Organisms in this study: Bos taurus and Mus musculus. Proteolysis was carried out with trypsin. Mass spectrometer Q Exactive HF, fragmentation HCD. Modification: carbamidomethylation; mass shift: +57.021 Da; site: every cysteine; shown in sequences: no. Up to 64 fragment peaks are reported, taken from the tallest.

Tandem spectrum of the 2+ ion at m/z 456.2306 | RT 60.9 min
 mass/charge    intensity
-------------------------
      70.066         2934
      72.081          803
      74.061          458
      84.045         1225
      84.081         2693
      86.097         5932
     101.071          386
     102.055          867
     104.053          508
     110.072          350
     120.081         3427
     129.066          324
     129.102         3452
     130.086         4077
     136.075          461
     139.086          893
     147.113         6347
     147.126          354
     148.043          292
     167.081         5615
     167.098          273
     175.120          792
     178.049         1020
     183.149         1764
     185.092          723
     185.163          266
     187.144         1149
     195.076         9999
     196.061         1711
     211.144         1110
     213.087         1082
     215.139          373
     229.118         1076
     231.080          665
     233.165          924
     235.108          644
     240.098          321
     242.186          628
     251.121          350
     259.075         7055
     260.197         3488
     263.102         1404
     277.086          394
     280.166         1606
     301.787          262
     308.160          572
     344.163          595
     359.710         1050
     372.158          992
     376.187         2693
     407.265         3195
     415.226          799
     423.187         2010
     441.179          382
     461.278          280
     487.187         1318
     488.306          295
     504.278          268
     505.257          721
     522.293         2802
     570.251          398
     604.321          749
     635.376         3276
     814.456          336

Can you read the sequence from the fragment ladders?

Precursor neutral mass is 910.447 Da (m/z 456.2306, charge state 2+).

y-ion series, C-terminus onward, starting at 19.018 (water plus a proton):
y1 147.113: +128.095 = K
y2 260.197: +113.084 = L/I
y3 407.265: +147.068 = F
y4 522.293: +115.028 = D
y5 635.376: +113.083 = L/I
Final y -> MH+: 276.08 = tentatively E + M(+15.99), order unknown

Result: <276.08>LDFLK, incomplete where a mass is shown. Read L as L or I.

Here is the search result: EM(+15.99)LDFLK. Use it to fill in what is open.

276.08: EM(+15.99), 276.078 by calculation
Calculated mass 910.447 Da; observed 910.447 Da.

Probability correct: 0.98
Peak labels: 259.075 = b2-H2O, 147.113 = y1, 86.097 = imm(L/I), 130.086 = y1-NH3, 260.197 = y2, 129.102 = y1-H2O, 120.081 = imm(F), 635.376 = y5, 407.265 = y3, 522.293 = y4, 84.081 = imm(K-NH3), 376.187 = int(LDF), 263.102 = int(DF), 487.187 = b4-H2O, 84.045 = imm(E-H2O), 213.087 = b2-CH4SO, 229.118 = int(LD), 372.158 = b3-H2O, 102.055 = a1, 235.108 = int(DF-CO), 242.186 = y2-H2O, 104.053 = imm(M), 277.086 = b2, 504.278 = y4-H2O